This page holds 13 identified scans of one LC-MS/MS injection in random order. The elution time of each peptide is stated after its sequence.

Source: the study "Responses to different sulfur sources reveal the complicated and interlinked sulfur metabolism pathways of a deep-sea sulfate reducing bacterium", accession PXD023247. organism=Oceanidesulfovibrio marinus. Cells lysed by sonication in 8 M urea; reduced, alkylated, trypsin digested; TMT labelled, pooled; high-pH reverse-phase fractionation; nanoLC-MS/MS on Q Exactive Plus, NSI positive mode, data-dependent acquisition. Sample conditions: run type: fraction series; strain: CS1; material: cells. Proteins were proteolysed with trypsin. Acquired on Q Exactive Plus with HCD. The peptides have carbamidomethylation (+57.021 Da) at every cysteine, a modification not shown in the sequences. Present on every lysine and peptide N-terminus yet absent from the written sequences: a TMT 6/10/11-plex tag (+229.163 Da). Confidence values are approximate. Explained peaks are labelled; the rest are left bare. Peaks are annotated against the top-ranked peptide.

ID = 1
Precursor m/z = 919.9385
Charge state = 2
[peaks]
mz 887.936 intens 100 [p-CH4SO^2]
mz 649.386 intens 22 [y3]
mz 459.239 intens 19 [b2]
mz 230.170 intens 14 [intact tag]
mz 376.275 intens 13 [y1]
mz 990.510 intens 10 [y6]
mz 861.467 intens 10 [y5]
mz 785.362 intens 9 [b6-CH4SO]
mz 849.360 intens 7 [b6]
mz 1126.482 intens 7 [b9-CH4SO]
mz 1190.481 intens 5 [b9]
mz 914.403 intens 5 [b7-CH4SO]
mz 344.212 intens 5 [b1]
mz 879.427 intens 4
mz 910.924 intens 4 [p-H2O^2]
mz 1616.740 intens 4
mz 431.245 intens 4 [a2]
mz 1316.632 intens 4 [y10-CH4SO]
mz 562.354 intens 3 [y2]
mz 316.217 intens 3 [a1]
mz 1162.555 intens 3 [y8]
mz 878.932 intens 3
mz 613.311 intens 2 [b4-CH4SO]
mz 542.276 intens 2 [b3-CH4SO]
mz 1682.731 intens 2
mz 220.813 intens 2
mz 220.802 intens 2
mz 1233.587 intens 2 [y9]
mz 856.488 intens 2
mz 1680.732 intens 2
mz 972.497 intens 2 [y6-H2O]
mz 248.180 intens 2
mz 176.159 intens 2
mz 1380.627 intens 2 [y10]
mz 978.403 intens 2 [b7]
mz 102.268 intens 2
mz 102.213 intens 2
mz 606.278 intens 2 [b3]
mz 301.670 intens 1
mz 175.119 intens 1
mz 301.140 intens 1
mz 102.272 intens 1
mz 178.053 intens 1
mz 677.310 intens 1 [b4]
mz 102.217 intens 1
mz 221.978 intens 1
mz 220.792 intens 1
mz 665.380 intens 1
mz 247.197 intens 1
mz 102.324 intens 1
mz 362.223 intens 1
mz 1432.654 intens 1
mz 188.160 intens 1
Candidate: NDM(ox)AGDEPDSWK [firm, 99%]
RT: 26.6 min

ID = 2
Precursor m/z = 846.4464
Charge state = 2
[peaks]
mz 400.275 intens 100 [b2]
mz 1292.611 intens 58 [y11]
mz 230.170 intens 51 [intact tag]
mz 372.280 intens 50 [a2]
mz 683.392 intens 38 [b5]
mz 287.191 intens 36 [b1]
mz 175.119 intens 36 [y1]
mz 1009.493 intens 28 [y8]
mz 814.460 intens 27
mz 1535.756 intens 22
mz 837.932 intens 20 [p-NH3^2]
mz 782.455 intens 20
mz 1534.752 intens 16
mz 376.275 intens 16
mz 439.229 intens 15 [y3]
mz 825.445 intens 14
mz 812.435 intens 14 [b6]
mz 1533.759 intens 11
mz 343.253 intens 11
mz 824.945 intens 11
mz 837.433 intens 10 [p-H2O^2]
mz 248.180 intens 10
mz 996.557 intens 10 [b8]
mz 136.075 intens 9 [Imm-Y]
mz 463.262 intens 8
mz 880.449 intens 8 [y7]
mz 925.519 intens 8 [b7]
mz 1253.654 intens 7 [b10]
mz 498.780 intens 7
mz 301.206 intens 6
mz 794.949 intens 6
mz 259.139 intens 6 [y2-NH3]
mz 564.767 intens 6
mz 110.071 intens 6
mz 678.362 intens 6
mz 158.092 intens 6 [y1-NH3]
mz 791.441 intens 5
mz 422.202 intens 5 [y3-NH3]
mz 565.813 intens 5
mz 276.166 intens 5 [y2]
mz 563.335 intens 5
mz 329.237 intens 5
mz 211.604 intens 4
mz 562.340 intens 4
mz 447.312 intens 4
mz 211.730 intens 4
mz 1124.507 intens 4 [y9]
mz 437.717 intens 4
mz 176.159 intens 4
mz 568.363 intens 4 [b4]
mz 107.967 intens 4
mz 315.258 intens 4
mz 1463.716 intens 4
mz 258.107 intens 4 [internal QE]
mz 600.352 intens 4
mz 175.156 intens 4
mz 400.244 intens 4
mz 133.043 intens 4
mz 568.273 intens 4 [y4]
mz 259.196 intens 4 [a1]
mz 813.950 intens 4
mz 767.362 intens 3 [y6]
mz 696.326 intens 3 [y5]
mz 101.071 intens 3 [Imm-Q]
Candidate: GLPADELAQEYTR [firm, 99%]
RT: 35.1 min

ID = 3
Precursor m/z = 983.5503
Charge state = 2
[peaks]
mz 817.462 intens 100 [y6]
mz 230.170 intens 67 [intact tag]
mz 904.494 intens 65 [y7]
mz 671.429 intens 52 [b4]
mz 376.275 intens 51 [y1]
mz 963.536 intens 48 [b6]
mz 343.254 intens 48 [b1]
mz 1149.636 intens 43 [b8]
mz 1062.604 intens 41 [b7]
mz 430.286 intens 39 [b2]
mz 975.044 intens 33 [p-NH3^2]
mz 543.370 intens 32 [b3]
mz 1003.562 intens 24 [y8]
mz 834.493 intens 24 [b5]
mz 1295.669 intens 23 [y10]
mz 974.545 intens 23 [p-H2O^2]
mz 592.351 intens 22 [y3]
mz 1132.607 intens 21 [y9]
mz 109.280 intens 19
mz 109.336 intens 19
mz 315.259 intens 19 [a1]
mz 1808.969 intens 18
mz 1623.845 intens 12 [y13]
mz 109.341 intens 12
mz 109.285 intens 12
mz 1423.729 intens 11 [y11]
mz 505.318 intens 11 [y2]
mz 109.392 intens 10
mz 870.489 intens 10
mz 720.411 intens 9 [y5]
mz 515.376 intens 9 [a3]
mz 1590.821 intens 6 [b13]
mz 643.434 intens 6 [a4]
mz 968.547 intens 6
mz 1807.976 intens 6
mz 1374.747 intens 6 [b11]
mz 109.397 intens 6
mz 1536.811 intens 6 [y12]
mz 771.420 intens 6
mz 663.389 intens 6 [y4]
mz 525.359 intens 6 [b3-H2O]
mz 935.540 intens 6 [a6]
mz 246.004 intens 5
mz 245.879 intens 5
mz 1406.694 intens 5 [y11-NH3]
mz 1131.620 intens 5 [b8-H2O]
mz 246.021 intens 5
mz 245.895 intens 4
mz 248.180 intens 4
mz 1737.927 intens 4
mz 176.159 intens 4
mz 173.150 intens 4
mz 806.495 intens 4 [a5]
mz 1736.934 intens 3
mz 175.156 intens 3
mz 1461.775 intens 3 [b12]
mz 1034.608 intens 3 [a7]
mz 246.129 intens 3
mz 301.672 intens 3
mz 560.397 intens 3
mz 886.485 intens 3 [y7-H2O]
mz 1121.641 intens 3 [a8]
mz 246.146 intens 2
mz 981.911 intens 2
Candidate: LSLQYEVSPGASEK [firm, 99%]
RT: 38.0 min

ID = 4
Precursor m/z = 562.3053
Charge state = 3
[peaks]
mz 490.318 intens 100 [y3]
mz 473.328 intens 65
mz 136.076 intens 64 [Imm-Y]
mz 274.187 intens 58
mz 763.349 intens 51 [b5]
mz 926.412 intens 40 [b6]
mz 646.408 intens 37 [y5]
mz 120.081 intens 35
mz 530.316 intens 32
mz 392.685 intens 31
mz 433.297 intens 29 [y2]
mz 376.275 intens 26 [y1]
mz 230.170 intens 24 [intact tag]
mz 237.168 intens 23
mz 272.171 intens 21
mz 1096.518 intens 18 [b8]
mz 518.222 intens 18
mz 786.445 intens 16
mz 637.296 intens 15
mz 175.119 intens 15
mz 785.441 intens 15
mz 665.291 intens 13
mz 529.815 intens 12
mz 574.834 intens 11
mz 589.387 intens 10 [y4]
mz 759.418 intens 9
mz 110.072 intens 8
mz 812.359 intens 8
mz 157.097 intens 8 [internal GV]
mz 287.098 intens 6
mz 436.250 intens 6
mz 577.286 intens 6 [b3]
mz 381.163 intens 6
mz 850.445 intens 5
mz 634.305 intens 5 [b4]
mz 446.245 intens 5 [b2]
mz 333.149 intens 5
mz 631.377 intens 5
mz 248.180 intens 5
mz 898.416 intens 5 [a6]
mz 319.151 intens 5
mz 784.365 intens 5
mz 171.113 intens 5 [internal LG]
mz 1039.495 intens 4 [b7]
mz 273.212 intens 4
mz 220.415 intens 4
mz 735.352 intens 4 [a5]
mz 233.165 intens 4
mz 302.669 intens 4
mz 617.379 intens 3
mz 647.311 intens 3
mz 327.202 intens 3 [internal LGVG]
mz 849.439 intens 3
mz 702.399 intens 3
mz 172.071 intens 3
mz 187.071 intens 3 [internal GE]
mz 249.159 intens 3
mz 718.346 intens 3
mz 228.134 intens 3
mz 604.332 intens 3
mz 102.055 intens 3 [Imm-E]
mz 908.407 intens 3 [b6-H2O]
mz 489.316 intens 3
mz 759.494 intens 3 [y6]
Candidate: SEMGEYLGVGGK [firm, 99%]
RT: 35.6 min

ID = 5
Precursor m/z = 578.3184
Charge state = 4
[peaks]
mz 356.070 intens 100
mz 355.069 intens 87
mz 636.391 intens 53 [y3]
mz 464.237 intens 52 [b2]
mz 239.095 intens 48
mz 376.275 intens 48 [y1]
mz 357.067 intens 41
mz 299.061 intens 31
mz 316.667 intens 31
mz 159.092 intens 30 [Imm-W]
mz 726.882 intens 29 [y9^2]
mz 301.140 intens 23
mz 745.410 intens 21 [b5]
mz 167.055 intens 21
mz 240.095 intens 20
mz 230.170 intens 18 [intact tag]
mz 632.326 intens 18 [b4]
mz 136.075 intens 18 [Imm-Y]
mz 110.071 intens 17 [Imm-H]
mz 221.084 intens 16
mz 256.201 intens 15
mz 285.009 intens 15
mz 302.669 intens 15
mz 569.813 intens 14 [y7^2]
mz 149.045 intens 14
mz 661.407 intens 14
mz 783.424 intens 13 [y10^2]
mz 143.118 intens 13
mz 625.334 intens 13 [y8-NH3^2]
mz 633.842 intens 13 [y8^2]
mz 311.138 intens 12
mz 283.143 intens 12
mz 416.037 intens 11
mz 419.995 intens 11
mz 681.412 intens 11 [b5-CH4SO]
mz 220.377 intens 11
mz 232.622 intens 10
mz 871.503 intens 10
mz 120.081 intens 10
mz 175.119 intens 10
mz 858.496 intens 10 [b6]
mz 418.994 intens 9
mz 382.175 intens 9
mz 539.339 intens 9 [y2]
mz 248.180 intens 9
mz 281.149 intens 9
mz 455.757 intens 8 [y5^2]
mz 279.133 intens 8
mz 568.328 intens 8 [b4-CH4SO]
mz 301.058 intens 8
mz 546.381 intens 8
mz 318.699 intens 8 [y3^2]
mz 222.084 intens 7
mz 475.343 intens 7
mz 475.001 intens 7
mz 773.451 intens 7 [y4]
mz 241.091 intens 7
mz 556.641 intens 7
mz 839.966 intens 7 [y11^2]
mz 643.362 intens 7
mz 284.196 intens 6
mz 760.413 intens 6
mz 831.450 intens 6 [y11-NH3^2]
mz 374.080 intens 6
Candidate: SM(ox)PAIIWQVEHHPYK [firm, 99%]
RT: 34.9 min

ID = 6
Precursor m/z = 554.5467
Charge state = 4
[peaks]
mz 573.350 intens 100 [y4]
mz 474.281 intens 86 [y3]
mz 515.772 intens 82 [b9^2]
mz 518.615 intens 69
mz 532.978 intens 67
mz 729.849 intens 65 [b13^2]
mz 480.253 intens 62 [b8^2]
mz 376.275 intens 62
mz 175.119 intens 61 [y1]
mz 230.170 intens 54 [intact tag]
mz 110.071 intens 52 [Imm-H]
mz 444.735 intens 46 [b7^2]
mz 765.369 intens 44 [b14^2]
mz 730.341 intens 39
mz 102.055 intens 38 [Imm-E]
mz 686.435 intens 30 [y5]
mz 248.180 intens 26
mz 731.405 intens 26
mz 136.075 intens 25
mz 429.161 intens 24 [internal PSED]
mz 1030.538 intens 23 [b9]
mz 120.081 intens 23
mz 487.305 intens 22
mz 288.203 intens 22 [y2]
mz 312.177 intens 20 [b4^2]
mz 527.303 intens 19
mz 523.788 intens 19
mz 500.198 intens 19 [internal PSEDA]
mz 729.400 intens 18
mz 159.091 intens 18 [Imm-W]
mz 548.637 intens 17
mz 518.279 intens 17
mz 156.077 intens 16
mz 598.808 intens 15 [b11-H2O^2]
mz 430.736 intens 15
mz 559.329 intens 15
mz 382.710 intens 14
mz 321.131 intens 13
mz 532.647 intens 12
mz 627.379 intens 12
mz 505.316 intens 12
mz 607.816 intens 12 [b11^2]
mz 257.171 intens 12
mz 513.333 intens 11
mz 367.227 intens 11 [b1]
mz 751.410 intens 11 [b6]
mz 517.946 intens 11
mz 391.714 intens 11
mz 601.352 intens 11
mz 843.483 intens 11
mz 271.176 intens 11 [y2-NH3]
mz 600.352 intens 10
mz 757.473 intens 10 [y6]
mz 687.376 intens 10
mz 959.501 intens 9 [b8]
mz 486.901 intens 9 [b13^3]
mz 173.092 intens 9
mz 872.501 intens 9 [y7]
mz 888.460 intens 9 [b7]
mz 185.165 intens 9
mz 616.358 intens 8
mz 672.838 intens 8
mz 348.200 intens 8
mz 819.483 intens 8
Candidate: HAANAGHAAPSEDALVWIR [firm, 99%]
RT: 30.6 min

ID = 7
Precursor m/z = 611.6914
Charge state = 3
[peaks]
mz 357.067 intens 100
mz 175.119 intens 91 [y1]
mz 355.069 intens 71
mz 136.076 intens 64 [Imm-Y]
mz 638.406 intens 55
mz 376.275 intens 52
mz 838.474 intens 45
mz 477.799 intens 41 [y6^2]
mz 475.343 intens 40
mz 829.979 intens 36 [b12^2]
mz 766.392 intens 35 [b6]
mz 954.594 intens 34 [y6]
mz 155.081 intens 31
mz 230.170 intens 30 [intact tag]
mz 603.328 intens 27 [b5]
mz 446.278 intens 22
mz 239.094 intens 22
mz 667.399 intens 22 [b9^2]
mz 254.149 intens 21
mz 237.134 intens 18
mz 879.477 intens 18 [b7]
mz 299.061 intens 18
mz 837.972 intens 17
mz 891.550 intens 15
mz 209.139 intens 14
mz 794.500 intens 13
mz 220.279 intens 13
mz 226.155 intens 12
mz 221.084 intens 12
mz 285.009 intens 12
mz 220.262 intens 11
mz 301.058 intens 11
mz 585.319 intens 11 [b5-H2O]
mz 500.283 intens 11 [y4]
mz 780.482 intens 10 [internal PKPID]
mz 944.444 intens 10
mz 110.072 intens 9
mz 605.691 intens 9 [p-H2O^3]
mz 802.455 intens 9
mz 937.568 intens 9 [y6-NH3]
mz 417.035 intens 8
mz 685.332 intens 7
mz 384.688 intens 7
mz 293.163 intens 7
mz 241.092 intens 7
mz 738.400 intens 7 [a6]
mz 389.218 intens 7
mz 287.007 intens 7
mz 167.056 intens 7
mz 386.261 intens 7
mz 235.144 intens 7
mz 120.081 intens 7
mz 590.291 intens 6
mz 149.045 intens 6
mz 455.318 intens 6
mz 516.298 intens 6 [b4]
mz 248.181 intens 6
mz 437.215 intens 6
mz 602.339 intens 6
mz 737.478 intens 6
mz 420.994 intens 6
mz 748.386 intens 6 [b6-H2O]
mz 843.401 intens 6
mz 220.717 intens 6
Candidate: GGATSYIPKPIDR [firm, 99%]
RT: 29.4 min

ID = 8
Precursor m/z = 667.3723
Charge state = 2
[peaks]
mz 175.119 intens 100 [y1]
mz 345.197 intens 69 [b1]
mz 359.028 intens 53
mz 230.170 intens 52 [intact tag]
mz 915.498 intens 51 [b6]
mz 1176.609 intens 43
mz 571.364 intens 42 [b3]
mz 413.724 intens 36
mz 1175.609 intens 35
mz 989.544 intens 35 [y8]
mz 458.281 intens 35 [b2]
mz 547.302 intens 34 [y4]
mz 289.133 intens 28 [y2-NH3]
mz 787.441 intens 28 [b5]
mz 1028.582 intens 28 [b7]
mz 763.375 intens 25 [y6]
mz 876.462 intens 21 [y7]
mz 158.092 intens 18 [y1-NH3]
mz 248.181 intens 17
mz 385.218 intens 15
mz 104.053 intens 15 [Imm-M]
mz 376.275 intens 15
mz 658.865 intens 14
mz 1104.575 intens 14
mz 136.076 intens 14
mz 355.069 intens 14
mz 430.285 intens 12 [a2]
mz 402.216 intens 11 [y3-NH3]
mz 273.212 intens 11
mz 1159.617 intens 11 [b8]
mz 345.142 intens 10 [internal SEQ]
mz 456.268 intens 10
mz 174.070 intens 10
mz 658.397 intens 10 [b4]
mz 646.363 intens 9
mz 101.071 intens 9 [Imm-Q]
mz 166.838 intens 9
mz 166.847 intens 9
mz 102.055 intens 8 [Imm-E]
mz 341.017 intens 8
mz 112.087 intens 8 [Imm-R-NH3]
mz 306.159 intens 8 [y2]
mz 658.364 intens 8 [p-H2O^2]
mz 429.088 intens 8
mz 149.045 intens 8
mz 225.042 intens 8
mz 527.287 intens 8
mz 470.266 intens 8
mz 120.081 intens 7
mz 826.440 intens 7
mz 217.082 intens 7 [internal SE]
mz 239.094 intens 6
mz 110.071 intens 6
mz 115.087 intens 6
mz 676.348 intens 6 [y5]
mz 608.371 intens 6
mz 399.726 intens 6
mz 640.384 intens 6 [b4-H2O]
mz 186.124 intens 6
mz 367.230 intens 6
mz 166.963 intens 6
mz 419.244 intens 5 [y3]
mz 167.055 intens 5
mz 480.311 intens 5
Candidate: DLISEQLMR [firm, 99%]
RT: 38.1 min

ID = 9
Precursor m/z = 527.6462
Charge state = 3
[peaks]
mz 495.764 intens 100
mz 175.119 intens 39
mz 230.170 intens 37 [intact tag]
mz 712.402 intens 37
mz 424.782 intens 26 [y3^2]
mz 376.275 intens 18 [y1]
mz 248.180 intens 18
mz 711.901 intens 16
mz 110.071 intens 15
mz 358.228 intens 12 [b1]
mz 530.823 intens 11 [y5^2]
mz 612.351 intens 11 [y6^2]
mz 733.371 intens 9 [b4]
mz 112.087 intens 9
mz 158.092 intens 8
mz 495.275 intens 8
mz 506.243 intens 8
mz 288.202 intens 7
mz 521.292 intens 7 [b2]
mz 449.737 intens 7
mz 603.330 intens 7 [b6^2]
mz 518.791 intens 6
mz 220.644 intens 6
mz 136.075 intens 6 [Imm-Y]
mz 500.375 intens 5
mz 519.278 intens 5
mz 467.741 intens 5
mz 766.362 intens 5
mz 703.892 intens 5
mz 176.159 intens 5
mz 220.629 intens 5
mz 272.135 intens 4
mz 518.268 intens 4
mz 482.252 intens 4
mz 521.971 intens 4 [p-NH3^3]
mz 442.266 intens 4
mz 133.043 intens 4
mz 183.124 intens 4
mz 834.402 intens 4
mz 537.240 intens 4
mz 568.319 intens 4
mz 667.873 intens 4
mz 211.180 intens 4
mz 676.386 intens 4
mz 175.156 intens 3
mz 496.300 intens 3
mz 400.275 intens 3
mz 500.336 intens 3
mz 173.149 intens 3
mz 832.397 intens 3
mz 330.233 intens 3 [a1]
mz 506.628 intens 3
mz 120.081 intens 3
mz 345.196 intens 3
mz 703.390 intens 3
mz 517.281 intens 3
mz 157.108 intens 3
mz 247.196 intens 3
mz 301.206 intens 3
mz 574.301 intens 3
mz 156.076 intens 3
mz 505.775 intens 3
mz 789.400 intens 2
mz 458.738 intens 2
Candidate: QYPDKDK [good, 95%]
RT: 15.9 min

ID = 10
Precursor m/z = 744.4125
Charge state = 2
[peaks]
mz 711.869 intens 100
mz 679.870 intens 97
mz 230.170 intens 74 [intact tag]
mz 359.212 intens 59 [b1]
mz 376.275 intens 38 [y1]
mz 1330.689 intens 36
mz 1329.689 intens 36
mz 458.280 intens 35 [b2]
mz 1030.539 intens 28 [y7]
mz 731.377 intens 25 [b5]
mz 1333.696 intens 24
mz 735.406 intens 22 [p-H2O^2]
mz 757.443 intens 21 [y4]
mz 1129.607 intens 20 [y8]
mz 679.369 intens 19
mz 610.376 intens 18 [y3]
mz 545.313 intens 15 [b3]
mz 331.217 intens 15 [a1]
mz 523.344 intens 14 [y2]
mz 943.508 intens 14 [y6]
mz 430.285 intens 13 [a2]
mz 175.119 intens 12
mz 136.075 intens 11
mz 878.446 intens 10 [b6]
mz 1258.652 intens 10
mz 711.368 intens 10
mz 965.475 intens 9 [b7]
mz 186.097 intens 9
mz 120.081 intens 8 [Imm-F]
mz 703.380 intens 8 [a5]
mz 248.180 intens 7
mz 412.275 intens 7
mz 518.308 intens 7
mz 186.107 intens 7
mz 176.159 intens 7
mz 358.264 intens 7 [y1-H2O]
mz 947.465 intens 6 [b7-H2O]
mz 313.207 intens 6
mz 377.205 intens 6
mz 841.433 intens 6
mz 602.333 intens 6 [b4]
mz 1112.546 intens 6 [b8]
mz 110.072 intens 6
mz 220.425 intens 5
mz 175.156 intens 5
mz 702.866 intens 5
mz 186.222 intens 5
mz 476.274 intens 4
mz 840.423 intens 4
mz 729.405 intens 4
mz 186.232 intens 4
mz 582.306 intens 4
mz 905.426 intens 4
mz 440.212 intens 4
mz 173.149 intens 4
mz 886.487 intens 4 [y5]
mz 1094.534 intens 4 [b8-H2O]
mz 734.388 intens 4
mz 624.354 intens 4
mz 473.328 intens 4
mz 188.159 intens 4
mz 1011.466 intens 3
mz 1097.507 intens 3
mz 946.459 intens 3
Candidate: EVSGEFSFK [firm, 99%]
RT: 36.7 min

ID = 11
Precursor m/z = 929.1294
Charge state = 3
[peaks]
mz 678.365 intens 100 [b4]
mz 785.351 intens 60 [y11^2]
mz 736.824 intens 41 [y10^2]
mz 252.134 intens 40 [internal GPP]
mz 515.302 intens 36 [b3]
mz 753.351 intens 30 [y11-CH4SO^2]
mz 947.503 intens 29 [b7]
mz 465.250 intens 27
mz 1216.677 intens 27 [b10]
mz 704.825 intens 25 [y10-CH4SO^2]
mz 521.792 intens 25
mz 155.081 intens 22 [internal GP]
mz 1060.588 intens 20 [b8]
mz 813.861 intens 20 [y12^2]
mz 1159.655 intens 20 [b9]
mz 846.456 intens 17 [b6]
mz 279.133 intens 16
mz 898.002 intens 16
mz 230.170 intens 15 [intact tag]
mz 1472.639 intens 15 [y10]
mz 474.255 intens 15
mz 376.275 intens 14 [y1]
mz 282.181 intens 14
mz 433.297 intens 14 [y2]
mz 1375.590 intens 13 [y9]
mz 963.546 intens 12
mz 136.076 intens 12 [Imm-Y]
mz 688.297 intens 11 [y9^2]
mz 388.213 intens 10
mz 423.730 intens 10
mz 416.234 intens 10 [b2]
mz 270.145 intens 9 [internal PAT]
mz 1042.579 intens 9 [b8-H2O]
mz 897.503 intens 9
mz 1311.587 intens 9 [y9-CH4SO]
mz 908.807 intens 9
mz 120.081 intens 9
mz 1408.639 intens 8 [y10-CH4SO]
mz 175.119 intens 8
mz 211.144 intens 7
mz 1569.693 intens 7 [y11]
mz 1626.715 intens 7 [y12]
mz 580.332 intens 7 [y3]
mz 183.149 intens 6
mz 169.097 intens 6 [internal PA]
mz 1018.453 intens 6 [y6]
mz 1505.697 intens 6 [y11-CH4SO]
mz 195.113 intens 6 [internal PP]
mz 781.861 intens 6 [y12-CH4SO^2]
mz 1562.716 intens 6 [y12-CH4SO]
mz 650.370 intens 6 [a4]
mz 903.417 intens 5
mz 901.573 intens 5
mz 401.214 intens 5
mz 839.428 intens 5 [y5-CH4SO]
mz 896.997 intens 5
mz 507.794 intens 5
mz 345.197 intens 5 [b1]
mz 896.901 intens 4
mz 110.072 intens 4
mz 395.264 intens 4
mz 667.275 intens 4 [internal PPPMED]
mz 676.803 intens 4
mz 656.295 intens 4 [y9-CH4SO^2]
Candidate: DAVYPATLVGPPPMEDCYM(ox)GK [firm, 99%]
RT: 47.2 min

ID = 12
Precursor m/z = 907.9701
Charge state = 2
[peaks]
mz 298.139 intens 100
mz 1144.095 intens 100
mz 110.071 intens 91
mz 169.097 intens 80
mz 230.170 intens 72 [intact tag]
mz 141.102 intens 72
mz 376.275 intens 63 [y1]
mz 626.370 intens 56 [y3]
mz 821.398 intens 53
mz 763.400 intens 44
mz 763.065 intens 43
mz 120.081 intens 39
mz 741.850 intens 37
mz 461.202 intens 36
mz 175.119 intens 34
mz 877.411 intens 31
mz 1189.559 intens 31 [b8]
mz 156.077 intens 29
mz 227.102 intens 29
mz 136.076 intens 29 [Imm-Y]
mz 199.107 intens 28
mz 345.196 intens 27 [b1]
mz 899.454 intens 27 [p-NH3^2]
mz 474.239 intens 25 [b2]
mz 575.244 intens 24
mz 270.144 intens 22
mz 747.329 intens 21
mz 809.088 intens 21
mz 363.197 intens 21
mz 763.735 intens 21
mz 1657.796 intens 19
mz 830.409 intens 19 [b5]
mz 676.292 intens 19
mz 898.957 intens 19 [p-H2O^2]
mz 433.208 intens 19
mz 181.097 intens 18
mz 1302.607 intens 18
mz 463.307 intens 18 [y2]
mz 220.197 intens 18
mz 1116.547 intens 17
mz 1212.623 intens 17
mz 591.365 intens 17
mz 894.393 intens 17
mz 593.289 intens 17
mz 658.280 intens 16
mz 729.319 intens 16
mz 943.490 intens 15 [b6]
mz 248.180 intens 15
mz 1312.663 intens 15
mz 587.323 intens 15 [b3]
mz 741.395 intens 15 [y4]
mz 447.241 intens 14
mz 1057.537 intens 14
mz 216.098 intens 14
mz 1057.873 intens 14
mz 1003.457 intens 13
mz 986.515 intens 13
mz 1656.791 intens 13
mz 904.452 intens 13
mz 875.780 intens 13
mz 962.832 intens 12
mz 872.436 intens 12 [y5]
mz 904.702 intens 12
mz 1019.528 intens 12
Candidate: DELNELMDYSK [firm, 99%]
RT: 44.1 min

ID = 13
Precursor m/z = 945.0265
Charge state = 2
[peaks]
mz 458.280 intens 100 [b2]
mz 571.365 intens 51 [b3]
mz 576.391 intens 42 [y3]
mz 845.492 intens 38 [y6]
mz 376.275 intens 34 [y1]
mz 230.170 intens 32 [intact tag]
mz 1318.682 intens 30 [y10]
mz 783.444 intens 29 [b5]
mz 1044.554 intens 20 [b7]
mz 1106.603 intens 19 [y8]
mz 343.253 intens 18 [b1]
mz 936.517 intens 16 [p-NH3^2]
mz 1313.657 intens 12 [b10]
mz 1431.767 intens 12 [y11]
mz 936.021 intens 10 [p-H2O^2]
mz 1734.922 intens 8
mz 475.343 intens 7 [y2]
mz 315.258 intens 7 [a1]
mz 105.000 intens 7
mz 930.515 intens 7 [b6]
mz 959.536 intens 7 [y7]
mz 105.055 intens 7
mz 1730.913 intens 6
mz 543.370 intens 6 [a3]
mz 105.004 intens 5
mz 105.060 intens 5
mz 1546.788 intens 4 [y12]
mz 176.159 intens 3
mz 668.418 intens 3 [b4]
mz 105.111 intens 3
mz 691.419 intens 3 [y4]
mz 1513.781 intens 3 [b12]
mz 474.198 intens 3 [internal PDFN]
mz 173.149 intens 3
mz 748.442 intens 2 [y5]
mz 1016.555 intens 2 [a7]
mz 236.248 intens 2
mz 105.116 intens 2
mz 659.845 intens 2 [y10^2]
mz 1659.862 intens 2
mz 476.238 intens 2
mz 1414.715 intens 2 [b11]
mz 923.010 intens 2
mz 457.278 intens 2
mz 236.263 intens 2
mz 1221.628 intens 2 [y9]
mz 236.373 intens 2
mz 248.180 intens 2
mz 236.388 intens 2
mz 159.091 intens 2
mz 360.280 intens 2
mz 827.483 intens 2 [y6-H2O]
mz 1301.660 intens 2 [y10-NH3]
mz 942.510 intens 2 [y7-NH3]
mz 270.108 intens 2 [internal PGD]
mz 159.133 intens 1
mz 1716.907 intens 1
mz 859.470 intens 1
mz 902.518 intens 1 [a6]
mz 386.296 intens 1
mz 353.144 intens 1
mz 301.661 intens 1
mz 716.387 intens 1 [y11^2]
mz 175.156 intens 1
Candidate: LDLPDFNPGDTVK [firm, 99%]
RT: 49.8 min